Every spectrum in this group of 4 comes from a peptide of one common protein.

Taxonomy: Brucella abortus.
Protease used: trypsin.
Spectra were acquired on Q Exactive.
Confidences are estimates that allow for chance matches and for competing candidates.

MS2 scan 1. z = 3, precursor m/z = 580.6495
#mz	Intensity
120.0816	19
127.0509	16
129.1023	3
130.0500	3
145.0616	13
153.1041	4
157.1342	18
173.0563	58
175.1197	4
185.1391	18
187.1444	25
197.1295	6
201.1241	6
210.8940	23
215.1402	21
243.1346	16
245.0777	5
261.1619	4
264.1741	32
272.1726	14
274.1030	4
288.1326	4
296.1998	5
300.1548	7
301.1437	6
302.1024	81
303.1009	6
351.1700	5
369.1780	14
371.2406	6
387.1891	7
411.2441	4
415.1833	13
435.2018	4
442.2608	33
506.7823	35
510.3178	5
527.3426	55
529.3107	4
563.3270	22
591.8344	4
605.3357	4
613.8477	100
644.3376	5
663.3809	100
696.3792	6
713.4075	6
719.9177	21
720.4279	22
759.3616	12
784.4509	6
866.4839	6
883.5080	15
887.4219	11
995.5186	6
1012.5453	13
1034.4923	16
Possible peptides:
- GDEIVTIEGLADVRPR, almost certain, 99%
Ions assigned:
613.85  y11²⁺
663.38  y12²⁺
302.10  b3
173.06  b2
527.34  y4
506.78  y9²⁺
442.26  y8²⁺
264.17  y4²⁺
187.14  internal TI-CO
563.33  y10²⁺
719.92  y13²⁺
215.14  internal TI
243.13  internal EI
883.51  y8
272.17  y2
415.18  b4
145.06  a2
387.19  a4
300.15  internal IEG
713.41  y6
784.45  y14²⁺
866.48  y8-NH3
197.13  internal TI-H2O
696.38  y6-NH3
201.12  internal VT
510.32  y4-NH3
245.08  internal DE
274.10  a3
605.34  y11-NH3²⁺
411.24  y3-NH3
175.12  y1

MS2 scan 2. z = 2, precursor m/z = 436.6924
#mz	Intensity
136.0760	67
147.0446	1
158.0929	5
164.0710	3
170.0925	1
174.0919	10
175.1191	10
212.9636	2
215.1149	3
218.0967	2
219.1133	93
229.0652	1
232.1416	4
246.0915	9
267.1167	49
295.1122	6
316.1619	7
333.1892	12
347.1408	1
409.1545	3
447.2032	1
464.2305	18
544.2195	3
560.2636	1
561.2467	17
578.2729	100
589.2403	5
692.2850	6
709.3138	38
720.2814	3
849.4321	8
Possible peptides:
- YMNMTGR, almost certain, 99%
Ions assigned:
578.27  y5
136.08  immonium Y
267.12  a2
709.31  y6
464.23  y4
561.25  y5-NH3
333.19  y3
175.12  y1
246.09  internal MN
316.16  y3-NH3
295.11  b2
692.29  y6-NH3
158.09  y1-NH3
232.14  y2
215.11  y2-NH3
409.15  b3
218.10  internal MN-CO
447.20  y4-NH3
347.14  internal NMT
560.26  y5-H2O

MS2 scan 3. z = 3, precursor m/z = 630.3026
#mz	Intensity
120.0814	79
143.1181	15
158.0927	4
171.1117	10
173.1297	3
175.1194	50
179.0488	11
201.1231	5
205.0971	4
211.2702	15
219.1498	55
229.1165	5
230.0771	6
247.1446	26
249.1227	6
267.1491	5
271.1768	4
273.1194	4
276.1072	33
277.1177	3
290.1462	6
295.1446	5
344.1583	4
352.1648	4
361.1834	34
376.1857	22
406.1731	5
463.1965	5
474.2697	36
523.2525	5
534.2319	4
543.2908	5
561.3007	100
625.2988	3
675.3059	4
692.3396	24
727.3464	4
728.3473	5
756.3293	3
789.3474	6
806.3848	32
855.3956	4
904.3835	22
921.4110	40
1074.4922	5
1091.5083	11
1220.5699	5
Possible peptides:
- FVEFFGAGLDNMSLADR, almost certain, 99%
Ions assigned:
561.30  y5
120.08  immonium F
219.15  a2
175.12  y1
921.41  y8
474.27  y4
361.18  y3
806.38  y7
247.14  b2
692.34  y6
376.19  b3
904.38  y8-NH3
143.12  internal GL-CO
1091.51  y10
171.11  internal GL
230.08  internal DN
290.15  y2
249.12  internal EF-CO
201.12  internal SL
267.15  internal FF-CO
295.14  internal FF
1074.49  y10-NH3
523.25  b4
229.12  internal VE
543.29  y5-H2O
273.12  y2-NH3
158.09  y1-NH3
727.35  b6
344.16  y3-NH3
352.16  internal FFG
205.10  internal FG
173.13  internal SL-CO
277.12  internal EF

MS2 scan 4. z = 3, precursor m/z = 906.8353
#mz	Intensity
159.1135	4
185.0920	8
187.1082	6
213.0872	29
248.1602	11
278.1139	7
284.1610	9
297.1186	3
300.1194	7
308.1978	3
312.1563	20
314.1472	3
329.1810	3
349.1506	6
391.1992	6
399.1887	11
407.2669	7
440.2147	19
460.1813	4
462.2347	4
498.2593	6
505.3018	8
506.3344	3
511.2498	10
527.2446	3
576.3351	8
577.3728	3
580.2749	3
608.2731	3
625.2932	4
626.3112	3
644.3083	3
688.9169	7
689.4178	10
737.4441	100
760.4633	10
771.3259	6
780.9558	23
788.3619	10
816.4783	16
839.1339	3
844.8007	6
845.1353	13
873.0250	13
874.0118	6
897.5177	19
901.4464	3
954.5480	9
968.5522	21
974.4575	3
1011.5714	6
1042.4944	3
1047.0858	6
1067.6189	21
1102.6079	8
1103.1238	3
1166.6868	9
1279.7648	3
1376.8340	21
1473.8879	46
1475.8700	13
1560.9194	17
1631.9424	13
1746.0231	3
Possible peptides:
- VSPDVQANYLASPPLVVAHALAGTVTK, almost certain, 99%
Ions assigned:
737.44  y15²⁺
1473.89  y15
213.09  internal PD
780.96  y16²⁺
1376.83  y14
968.55  y10
1067.62  y11
312.16  internal PDV
897.52  y9
440.21  internal PDVQ
1560.92  y16
816.48  y17²⁺
845.14  y25³⁺+i
873.03  y18²⁺
1631.94  y17
248.16  y2
399.19  b4
760.46  y8
511.25  internal PDVQA
689.42  y7
1166.69  y12
954.55  y19²⁺
284.16  b3
576.34  y6
505.30  y5
185.09  internal SP
1102.61  y22-NH3²⁺
407.27  internal PPLV
278.11  internal NY
688.92  y14²⁺
300.12  internal SPD
1011.57  y20²⁺
1047.09  y21²⁺
187.11  b2
391.20  internal NYL
498.26  b5
844.80  y25³⁺
349.15  internal ANY
625.29  internal PDVQAN
159.11  a2
462.23  internal ANYL
329.18  internal AGTV
506.33  internal PPLVV
314.15  internal QAN
308.20  internal PPL
577.37  internal PPLVVA
626.31  b6
1279.76  y13
974.46  b9

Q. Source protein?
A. Aconitate hydratase (acnA, Q57FS8).

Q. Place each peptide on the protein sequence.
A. FVEFFGAGLDNMSLADR (286-302), YMNMTGR (328-334), VSPDVQANYLASPPLVVAHALAGTVTK (541-567), GDEIVTIEGLADVRPR (833-848).

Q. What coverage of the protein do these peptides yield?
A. 67 of 895 residues; coverage 7%.